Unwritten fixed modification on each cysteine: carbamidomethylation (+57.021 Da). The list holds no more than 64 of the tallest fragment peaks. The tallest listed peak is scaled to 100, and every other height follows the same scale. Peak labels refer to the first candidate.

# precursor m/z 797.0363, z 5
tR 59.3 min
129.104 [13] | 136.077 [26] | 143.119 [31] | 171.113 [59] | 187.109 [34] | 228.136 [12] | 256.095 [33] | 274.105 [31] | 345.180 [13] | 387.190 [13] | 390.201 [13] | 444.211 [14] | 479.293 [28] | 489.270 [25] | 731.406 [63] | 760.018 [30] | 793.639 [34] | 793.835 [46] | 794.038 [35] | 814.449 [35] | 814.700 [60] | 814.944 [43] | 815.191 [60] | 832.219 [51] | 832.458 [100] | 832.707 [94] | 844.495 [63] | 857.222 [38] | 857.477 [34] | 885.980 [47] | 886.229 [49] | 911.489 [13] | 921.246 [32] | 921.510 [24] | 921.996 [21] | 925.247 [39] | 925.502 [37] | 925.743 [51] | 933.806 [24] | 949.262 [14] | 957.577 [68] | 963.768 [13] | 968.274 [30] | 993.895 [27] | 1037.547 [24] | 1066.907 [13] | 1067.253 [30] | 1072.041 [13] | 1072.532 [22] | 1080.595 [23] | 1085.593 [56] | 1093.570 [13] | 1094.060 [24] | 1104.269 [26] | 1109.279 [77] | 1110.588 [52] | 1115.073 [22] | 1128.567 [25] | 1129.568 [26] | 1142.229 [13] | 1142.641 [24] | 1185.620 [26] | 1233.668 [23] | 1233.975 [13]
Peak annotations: 390.201 = y3 +NEK; 489.270 = y4 +V; 731.406 = y6 +NK; 844.495 = y7 +I; 957.577 = y8 +L; 479.293 = y8²⁺; 1085.593 = y29³⁺; 1109.279 = y30³⁺ +A; 171.113 = b2 +IG; 129.104 = y1-H2O; 143.119 = a2; 793.639 = precursor-NH3⁵⁺; 228.136 = internal-GLG; 256.095 = internal-GTD-H2O; 274.105 = internal-GTD; 387.190 = internal-LGTD; 136.077 = immonium Y; 793.835 = precursor-NH3⁵⁺+i; 794.038 = precursor-NH3⁵⁺+2i
Possible sequences:
1) IGLGTDVAGGYSYSMLDAIRRAVMVSNILLINKVNEK: tentative, 60%
2) another sequence or form: tentative, 40%
Measured neutral mass: 3980.145 Da

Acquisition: The sample material stems from Homo sapiens. The digest was prepared with trypsin. Fragmentation = HCD.